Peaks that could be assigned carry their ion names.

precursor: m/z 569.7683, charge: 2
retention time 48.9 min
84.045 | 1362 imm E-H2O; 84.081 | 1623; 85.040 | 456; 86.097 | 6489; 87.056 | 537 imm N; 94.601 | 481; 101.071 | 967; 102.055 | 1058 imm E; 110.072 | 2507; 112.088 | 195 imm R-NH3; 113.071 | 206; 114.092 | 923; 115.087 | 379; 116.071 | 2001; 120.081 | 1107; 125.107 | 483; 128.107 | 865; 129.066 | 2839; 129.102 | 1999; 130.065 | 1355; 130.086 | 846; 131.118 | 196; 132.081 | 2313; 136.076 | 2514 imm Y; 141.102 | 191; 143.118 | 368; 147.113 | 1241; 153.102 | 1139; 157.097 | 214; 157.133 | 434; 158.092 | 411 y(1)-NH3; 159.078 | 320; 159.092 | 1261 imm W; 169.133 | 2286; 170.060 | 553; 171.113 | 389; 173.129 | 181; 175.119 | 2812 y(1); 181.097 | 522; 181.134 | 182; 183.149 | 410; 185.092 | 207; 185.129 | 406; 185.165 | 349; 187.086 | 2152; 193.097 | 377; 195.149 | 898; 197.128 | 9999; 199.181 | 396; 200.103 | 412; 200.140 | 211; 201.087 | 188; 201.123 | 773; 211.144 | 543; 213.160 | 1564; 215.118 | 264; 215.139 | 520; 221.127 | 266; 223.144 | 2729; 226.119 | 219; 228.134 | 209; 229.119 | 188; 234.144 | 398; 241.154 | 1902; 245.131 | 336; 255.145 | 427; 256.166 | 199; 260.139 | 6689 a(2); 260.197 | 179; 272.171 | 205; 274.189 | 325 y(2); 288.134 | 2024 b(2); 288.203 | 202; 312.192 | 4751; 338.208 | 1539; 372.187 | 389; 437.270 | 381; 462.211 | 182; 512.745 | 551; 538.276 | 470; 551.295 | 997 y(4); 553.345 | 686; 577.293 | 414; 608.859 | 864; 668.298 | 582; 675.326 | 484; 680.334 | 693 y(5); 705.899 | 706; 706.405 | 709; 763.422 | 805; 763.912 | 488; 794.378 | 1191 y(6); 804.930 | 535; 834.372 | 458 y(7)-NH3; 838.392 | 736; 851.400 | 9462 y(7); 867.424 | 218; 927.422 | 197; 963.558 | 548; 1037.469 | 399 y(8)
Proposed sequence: TWGNENYVR, probability 0.99
Modified residues: none
Formula: C50H71N15O16
Theoretical neutral mass: 1137.5203 Da
Precursor error: +1.5 ppm
Explained intensity: 29%
Backbone bonds with an ion: 7 of 8
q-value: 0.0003
Protein's organism: Homo sapiens
Precursor neutral mass: 1137.522 Da
Order not fixed by the main ion series: N6-Y7

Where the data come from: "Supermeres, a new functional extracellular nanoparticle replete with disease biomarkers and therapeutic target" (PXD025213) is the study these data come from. The specimen is from Homo sapiens. Peptides were produced with trypsin as the protease. Precursors were fragmented using HCD; instrument: Q Exactive Plus.